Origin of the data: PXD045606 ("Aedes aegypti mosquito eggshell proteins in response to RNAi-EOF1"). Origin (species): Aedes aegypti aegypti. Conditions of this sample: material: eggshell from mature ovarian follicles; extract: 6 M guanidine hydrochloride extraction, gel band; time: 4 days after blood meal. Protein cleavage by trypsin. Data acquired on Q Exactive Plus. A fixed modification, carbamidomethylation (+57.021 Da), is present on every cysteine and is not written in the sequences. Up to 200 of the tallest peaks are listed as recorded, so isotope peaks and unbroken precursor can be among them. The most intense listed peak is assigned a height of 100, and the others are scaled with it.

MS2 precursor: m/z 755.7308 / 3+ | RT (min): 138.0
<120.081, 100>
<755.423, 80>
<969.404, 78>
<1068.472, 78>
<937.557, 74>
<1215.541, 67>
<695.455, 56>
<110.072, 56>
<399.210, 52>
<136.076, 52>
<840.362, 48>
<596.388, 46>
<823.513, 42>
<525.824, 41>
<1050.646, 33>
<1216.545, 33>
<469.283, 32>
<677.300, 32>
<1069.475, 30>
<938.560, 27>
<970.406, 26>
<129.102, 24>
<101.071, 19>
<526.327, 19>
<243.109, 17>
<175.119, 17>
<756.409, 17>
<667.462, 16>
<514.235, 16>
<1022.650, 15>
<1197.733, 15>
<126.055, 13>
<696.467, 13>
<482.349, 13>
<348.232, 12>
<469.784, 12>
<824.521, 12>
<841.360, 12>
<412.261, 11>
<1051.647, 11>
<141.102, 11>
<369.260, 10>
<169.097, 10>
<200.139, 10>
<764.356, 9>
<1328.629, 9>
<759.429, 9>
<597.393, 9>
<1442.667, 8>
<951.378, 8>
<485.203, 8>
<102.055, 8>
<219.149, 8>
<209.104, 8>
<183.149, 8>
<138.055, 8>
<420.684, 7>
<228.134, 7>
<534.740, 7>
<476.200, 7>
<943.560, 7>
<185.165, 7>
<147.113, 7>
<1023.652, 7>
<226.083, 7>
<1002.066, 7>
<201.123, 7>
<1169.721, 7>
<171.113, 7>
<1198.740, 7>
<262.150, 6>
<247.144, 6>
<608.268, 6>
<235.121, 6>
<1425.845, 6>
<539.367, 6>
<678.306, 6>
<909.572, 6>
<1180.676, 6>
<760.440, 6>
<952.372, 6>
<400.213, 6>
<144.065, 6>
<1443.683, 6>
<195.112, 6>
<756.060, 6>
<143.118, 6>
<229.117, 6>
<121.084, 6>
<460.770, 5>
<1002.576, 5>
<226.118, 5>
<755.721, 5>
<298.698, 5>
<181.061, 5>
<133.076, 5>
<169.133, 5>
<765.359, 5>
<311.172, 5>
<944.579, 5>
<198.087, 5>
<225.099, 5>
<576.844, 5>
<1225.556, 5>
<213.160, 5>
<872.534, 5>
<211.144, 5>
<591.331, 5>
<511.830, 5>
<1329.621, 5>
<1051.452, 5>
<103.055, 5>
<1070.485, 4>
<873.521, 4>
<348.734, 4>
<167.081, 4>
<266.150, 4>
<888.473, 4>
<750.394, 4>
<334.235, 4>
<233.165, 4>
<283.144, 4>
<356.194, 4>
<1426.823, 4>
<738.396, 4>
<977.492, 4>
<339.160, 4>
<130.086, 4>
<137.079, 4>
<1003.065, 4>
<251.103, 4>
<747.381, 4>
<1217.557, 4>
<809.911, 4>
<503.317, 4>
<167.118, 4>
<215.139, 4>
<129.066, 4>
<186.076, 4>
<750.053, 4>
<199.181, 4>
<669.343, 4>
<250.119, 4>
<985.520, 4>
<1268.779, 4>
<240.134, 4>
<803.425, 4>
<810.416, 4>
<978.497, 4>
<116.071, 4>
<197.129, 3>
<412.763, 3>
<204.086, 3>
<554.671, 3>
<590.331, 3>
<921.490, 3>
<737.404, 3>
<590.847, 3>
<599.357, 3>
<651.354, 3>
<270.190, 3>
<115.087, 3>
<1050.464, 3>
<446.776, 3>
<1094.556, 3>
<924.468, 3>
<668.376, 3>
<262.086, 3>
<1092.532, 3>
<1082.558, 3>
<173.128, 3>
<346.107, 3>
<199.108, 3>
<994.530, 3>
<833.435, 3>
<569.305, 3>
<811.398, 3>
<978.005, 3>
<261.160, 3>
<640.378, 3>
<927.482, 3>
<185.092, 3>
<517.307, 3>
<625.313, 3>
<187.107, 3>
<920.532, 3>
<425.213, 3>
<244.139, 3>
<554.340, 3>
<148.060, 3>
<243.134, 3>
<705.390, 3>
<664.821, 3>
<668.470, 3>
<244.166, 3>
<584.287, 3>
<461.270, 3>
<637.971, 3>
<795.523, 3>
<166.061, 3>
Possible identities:
1. RIVLGGVQNLFVEYYDHSR - 0.99
Elemental formula: C103H157N29O29 | Share of listed intensity explained: 70%
Assignments: imm(Q) = 101.071, imm(E) = 102.055, imm(H) = 110.072, imm(F) = 120.081, imm(F) iso1 = 121.084, imm(Y) = 136.076, imm(Y) iso1 = 137.079, int LG-CO = 143.118, int LG = 171.113, y1 = 175.119, int IV-CO = 185.165, int VQ-CO = 200.139, int VE-CO = 201.123, int IV = 213.160, int FV-CO = 219.149, int HS = 225.099, int VQ = 228.134, int VE = 229.117, b4-NH3++ = 233.165, int QN = 243.109, y2-H2O = 244.139, int FV = 247.144, int LF = 261.160, y2 = 262.150, b2 = 270.190, b6++ = 298.698, b7++ = 348.232, b7++ iso1 = 348.734, int QNL = 356.194, b3 = 369.260, y3 = 399.210, y3 iso1 = 400.213, b8++ = 412.261, b8++ iso1 = 412.763, y6++ = 420.684, b9-NH3++ = 460.770, b9-NH3++ iso1 = 461.270, b9++ = 469.283, b9++ iso1 = 469.784, y7-H2O++ = 476.200, b4 = 482.349, y7++ = 485.203, y4 = 514.235, b10-NH3++ = 517.307, b10++ = 525.824, b10++ iso1 = 526.327, y8++ = 534.740, b5 = 539.367, b11-NH3++ = 590.847, b6 = 596.388, b6 iso1 = 597.393, b11++ = 599.357, y9++ = 608.268, b12-NH3++ = 640.378, y10++ = 664.821, a7 = 667.462, a7 iso1 = 668.470, y5 = 677.300, y5 iso1 = 678.306, b7 = 695.455, p-NH3+++ = 750.053, p-NH3+++ iso1 = 750.394, a8 = 795.523, b8 = 823.513, b8 iso1 = 824.521, y6 = 840.362, y6 iso1 = 841.360, b9-NH3 = 920.532, b9 = 937.557, b9 iso1 = 938.560, y7 = 969.404, y7 iso1 = 970.406, a10 = 1022.650, a10 iso1 = 1023.652, y8-H2O = 1050.464, b10 = 1050.646, y8-NH3 = 1051.452, b10 iso1 = 1051.647, y8 = 1068.472, y8 iso1 = 1069.475, y8 iso2 = 1070.485, b11-NH3 = 1180.676, y9 = 1215.541, y9 iso1 = 1216.545, y9 iso2 = 1217.557, y10 = 1328.629, y10 iso1 = 1329.621, y11 = 1442.667, y11 iso1 = 1443.683